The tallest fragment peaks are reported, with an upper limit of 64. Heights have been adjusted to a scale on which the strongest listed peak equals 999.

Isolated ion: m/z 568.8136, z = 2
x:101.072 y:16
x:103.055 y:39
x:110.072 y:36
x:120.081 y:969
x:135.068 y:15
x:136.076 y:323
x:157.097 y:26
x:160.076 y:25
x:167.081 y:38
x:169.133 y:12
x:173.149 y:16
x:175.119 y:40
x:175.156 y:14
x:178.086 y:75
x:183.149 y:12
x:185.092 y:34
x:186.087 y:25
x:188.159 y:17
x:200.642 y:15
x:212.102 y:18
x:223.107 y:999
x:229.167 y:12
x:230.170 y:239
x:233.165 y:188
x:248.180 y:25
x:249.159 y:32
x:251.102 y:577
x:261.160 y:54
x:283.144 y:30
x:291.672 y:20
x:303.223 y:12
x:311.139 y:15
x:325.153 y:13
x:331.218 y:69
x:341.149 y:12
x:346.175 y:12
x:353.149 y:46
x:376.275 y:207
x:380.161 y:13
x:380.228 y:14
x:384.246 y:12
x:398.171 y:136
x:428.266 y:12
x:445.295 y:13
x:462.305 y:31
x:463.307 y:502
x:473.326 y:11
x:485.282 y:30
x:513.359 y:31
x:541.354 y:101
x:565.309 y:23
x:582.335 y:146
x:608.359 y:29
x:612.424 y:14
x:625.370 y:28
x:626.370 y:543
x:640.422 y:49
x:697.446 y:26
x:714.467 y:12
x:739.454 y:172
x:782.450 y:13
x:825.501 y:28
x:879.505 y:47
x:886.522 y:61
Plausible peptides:
  SYFLYSK[TMT6plex], probability 0.98
Chemical formula: C53[13C]4H82N9[15N]O14 | Mass error: +0.9 ppm | Measured neutral mass: 1135.613 Da | Order taken from the database: S1-Y2
Marked peaks: 223.11 = a2+, 120.08 = immonium F, 251.10 = b2+, 626.37 = y3+, 463.31 = y2+, 136.08 = immonium Y, 230.17 = whole tag, 376.28 = y1+, 233.17 = int FL-CO, 739.45 = y4+, 398.17 = b3+, 886.52 = y5+, 261.16 = int FL, 283.14 = int YF-CO, 608.36 = y3-H2O+, 311.14 = int YF, 380.16 = b3-H2O+, 445.30 = y2-H2O+

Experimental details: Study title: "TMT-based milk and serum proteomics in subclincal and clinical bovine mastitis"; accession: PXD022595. Sample species: Bos taurus. Conditions of this sample: material: serum. Enzyme used for proteolysis: trypsin. Tandem mass spectra were obtained on Q Exactive.